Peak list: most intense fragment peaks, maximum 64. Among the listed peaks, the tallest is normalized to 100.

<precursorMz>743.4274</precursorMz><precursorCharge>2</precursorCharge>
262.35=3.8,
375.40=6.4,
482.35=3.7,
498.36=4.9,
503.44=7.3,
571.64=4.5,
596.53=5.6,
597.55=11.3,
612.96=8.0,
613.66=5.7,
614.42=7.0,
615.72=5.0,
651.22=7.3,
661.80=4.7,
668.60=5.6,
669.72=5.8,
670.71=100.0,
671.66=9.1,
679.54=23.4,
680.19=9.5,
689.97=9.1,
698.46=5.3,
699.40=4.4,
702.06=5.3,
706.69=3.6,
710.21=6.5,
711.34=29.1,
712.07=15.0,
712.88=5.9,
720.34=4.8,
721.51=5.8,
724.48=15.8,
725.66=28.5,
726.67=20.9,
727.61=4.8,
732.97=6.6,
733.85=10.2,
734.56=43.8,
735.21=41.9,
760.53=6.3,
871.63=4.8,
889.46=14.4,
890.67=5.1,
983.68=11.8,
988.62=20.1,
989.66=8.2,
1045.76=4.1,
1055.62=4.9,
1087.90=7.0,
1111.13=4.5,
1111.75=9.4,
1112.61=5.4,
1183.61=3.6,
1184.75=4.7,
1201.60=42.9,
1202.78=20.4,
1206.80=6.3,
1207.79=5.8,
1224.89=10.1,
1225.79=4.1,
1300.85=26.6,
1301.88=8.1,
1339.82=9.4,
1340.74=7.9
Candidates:
#1 (cam)-KVNVVEQEKIDK	80%
#2 other	20%
Precursor neutral mass: 1484.840 Da
Marked peaks: 262.35 [y2] | 375.40 [y3] | 503.44 [y4] | 760.53 [y6] | 889.46 [y7] | 988.62 [y8] | 1201.60 [y10] | 1300.85 [y11] | 498.36 [b4] | 597.55 [b5] | 983.68 [b8] | 1111.75 [b9] | 1224.89 [b10] | 1339.82 [b11] | 670.71 [b11 2+] | 614.42 [y5-H2O] | 871.63 [y7-H2O] | 1184.75 [y10-NH3] | 1206.80 [b10-H2O] | 734.56 [precursor-H2O 2+] | 989.66 [y8 iso1] | 1112.61 [b9 iso1] | 1202.78 [y10 iso1] | 1225.79 [b10 iso1] | 1301.88 [y11 iso1] | 1340.74 [b11 iso1]

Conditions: The material is from Mus musculus. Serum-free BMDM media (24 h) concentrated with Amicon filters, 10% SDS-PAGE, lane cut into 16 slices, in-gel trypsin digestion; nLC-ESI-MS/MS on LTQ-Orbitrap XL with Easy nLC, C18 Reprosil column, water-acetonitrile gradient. Sample conditions: run type: fraction series; material: bone marrow-derived macrophage conditioned medium; medium: serum-free medium; time: 24 hours culture; extract: SDS-PAGE gel slices, in-gel trypsin digest. Digest: trypsin. The fragment scans are low resolution (about ±0.5 m/z).